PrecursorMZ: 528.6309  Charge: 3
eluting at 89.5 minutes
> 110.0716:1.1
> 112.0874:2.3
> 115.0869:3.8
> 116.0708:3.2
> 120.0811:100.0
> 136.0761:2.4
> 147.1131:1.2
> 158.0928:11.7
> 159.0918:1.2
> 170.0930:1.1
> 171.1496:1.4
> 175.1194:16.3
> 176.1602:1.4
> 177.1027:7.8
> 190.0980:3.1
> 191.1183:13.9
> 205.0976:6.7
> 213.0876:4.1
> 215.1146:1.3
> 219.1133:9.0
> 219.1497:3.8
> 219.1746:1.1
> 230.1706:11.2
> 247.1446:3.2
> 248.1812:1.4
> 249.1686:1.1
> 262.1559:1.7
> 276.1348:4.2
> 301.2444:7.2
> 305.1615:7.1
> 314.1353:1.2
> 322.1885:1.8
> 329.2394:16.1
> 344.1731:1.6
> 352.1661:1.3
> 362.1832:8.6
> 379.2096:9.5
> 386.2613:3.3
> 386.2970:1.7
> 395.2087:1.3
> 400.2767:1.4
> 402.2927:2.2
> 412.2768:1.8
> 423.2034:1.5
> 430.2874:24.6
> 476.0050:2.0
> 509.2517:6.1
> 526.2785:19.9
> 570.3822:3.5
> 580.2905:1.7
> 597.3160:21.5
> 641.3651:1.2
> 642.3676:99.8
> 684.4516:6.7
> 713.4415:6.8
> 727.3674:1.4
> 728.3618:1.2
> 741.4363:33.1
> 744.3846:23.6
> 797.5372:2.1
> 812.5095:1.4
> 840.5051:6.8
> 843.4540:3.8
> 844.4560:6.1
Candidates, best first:
  (+229.16)-VTPDVVFAFGFR (prob. 99%)
Modifications: a TMT 6/10/11-plex tag on the N-terminus
Calculated mass: 1582.8711 Da
Error: -0.1 ppm
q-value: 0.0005
Protein: 40S ribosomal protein S24 (RpS24, Q9W229)
Taxon: Drosophila melanogaster
Measured neutral mass: 1582.871 Da
Residues whose order the peaks leave open: P3-D4
Interpreted peaks: 175.1194 y1 +R, 322.1885 y2 +F, 379.2096 y3 +G, 526.2785 y4 +F, 597.3160 y5 +A, 744.3846 y6 +F, 843.4540 y7 +V, 329.2394 b1 +(+229.16)-V, 430.2874 b2 +T, 642.3676 b4 +PD, 741.4363 b5 +V, 840.5051 b6 +V, 158.0928 y1-17, 305.1615 y2-17, 362.1832 y3-17, 509.2517 y4-17, 580.2905 y5-17, 412.2768 b2-18, 301.2444 a1, 402.2927 a2, 713.4415 a5, 812.5095 a6, 177.1027 internal FG-28, 191.1183 internal FA-28, 205.0976 internal FG, 213.0876 internal PD, 219.1133 internal FA, 219.1497 internal VF-28, 247.1446 internal VF, 276.1348 internal AFG, 314.1353 internal TPD, 352.1661 internal FGF, 423.2034 internal FAFG, 112.0874 R-17 immonium, 120.0811 F immonium, 230.1706 whole tag

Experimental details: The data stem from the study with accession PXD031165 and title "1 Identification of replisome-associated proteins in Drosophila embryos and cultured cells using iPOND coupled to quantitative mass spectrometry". The sample derives from Drosophila melanogaster. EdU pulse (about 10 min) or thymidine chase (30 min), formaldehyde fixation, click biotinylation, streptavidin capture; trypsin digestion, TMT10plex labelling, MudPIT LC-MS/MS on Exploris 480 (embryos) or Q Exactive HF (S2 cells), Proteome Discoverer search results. The sample: extract: iPOND streptavidin pull-down of EdU-labelled nascent chromatin; multiplexed conditions: EdU pulse and thymidine chase replicates. Digest: trypsin. Frag. method: HCD.